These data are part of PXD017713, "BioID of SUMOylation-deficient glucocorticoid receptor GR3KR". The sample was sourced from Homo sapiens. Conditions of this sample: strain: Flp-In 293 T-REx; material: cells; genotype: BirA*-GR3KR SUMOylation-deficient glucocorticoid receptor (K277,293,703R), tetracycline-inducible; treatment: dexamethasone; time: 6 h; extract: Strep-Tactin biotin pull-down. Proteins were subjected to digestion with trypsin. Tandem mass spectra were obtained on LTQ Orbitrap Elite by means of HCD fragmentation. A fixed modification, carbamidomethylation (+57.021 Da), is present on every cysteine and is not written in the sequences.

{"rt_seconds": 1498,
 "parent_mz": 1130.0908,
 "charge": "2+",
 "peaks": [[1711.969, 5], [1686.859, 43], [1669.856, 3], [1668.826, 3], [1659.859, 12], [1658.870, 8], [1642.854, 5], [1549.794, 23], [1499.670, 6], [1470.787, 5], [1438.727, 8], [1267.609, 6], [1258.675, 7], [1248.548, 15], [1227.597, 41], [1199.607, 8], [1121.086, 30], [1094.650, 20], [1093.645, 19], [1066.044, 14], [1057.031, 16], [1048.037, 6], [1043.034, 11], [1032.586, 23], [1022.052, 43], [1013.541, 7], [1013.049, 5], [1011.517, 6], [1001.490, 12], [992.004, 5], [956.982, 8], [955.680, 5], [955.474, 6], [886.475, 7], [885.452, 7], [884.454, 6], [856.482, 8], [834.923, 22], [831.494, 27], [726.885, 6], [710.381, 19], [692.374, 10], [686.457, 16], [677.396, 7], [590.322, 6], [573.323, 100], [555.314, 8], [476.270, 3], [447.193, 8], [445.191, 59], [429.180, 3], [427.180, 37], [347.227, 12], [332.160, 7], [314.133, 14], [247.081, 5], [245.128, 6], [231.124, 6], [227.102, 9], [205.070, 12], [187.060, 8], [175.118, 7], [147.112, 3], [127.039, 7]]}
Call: SEPFSPSLRPEPPKHPESIK (99%)
PTMs: none | Monoisotopic mass: 2258.1695 Da | Precursor error: -1.1 ppm | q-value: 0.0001 | Protein: Bromodomain-containing protein 4 (BRD4, O60885) | Location: 1122-1141
Fragment annotation: 147.112 y1, 347.227 y3, 476.270 y4, 573.323 y5, 710.381 y6, 1032.586 y9, 1258.675 y11, 856.482 y15²⁺, 1022.052 y18²⁺, 314.133 b3, 1001.490 b9, 1227.597 b11, 1549.794 b14, 1686.859 b15, 956.982 b17²⁺, 1057.031 b19²⁺, 555.314 y5-H2O, 692.374 y6-H2O, 1013.049 y18-H2O²⁺, 1013.541 y18-NH3²⁺, 1668.826 b15-H2O, 834.923 b15-H2O²⁺, 1048.037 b19-H2O²⁺, 1199.607 a11, 1658.870 a15, 1121.086 precursor-H2O²⁺, 227.102 internal-EP, 245.128 internal-PF, 332.160 internal-PFS